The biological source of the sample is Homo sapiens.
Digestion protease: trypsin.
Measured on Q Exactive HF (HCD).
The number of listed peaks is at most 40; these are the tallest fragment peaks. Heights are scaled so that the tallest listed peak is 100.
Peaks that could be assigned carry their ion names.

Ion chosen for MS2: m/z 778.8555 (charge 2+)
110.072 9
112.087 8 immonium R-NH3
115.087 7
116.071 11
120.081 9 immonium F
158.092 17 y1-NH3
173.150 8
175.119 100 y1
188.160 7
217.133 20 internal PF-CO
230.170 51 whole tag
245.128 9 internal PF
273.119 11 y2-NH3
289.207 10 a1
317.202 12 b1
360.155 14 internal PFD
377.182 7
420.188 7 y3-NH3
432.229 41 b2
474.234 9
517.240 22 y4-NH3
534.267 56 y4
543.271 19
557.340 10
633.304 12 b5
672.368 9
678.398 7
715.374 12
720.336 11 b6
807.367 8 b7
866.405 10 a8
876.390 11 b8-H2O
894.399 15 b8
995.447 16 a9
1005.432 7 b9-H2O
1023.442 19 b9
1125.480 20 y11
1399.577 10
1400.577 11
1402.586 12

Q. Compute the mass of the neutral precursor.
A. A neutral mass of 1555.696 Da follows from (m/z − 1.00728) × 2.

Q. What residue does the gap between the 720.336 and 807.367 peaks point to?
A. The difference is 87.031, which corresponds to serine (S), residue mass 87.032.

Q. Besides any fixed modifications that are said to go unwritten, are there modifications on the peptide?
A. Yes, the peptide carries a TMT 6/10/11-plex tag on the N-terminus.

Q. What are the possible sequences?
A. [+229.1629]-SDSGGSSSEPFDR, firm, 99%

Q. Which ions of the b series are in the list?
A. b1, b2, b5, b6, b7, b8 and b9.